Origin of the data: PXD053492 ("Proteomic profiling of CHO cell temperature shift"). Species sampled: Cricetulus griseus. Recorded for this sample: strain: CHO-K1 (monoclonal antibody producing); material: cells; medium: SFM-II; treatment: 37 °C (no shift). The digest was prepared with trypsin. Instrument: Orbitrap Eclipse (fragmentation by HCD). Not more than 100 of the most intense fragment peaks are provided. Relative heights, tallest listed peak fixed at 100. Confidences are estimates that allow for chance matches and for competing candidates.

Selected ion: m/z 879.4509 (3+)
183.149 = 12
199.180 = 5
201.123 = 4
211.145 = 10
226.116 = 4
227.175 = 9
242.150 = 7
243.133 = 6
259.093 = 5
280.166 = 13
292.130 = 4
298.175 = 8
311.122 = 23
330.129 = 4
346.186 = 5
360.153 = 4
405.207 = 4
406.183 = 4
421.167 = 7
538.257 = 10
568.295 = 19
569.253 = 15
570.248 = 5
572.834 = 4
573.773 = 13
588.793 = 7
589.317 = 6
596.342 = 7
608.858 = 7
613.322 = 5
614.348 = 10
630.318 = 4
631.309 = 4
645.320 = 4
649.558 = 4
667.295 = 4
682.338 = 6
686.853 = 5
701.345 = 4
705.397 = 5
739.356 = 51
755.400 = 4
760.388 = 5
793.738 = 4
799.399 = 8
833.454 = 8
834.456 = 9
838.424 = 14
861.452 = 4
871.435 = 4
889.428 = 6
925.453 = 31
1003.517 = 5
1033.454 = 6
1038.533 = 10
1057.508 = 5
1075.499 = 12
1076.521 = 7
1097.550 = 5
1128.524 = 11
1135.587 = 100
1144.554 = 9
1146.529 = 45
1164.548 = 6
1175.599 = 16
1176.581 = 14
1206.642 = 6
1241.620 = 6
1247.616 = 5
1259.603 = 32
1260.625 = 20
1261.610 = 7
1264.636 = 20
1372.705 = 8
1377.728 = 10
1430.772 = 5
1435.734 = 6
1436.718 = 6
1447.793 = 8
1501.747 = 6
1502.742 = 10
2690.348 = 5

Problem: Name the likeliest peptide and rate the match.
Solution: LPDSVTFEEGALIEPLSVGIYAC(+57.02)R (85%)

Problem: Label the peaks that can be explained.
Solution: a2 (183.15) | internal LI-CO (199.18) | internal VT (201.12) | b2 (211.15) | internal LI (227.18) | internal GAL (242.15) | internal IE (243.13) | internal EE (259.09) | a3 (298.18) | y3 (406.18) | y10++ (568.30) | y4 (569.25) | b6 (613.32) | y5 (682.34) | y6 (739.36) | b7 (760.39) | y7 (838.42) | b8-H2O (871.44) | b8 (889.43) | y8 (925.45) | y18-H2O++ (1003.52) | y9 (1038.53) | b10 (1075.50) | b11-H2O (1128.52) | y10 (1135.59) | b11 (1146.53) | b12-H2O (1241.62) | y11-NH3 (1247.62) | b12 (1259.60) | y11 (1264.64) | b13 (1372.71) | y12 (1377.73) | b14 (1501.75) | b14 iso1 (1502.74)

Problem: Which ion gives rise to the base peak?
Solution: m/z 1135.587 is identified as y10, representing the last 10 residues (PLSVGIYACR), charge 1+.

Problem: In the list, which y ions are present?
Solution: y3, y4, y5, y6, y7, y8, y9, y10, y11 and y12.

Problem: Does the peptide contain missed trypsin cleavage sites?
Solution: Zero.